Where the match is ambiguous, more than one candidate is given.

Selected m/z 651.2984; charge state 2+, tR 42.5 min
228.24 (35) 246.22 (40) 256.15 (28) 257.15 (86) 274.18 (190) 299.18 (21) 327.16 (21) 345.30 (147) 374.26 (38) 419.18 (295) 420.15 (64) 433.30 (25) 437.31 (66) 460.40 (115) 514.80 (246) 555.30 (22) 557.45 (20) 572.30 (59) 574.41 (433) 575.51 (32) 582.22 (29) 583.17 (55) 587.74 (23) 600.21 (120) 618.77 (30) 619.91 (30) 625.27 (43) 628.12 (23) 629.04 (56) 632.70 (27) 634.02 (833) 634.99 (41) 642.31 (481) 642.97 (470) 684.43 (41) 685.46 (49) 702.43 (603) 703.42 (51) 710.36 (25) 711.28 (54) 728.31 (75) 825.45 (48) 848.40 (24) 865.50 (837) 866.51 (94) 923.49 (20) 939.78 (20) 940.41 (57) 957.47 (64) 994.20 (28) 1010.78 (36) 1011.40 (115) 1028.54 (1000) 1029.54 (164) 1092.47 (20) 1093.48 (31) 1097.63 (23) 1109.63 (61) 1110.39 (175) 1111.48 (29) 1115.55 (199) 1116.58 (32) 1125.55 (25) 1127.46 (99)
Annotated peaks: 345.30 is y3, 460.40 is y4, 574.41 is y5, 702.43 is y6, 865.50 is y7, 433.30 is y7++, 1028.54 is y8, 514.80 is y8++, 1115.55 is y9, 437.31 is b3, 600.21 is b4, 728.31 is b5, 957.47 is b7, 1127.46 is b9, 684.43 is y6-H2O, 685.46 is y6-NH3, 848.40 is y7-NH3, 1097.63 is y9-H2O, 419.18 is b3-H2O, 582.22 is b4-H2O, 710.36 is b5-H2O, 711.28 is b5-NH3, 825.45 is b6-NH3, 940.41 is b7-NH3, 1109.63 is b9-H2O, 1110.39 is b9-NH3, 246.22 is a2, 572.30 is a4, 257.15 is y2-NH3 or b2-NH3, 274.18 is b2 or y2, 1011.40 is b8-NH3 or y8-NH3, 642.31 is precursor-H2O++, 420.15 is b3-H2O 13C, 575.51 is y5 13C, 703.42 is y6 13C, 866.51 is y7 13C, 1029.54 is y8 13C, 1111.48 is b9-NH3 13C, 1116.58 is y9 13C
Ranked matches:
  WSYYQNDAVR, probability 99%
Modifications: none
Elemental formula: C59H80N16O18
Error: -1.1 ppm
Backbone bonds with an ion: 8 of 9
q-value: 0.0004
Order taken from the database: A8-V9

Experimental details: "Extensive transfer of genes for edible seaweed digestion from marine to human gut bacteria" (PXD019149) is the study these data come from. Species of origin: Bacteroides thetaiotaomicron. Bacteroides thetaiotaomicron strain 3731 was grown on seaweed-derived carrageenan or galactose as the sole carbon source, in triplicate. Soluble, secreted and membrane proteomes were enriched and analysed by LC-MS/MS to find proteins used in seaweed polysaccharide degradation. Sample details: strain: 3731. Proteolytic enzyme: trypsin. Acquired on LTQ Orbitrap Classic with CID. Fragment m/z values are accurate only to about 0.5.